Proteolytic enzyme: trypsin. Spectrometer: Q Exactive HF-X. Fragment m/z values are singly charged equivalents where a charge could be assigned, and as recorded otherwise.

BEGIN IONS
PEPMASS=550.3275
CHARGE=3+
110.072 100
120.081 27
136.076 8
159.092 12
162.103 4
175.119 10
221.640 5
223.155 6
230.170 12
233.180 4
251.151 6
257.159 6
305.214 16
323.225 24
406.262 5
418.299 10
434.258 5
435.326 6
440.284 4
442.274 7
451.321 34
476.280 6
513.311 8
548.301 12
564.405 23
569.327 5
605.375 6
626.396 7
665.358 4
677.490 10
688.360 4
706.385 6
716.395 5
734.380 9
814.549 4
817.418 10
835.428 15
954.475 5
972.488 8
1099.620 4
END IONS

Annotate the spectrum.
451.321 y1+ | 564.405 y2+ | 677.490 y3+ | 814.549 y4+ | 434.258 b1+ | 548.301 b2+ | 734.380 b3+ | 835.428 b4+ | 972.488 b5+ | 817.418 b4-H2O+ | 954.475 b5-H2O+ | 406.262 a1+ | 706.385 a3+ | 223.155 int HL-CO | 251.151 int HL | 110.072 imm H | 159.092 imm W | 305.214 tag ion

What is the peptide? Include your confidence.
(tmtpro)-ENWTHLLK(tmtpro)
Reliability: almost certain, 99%

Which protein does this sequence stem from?
Endoplasmic reticulum aminopeptidase 2 (ERAP2, Q6P179), residues 878 to 885.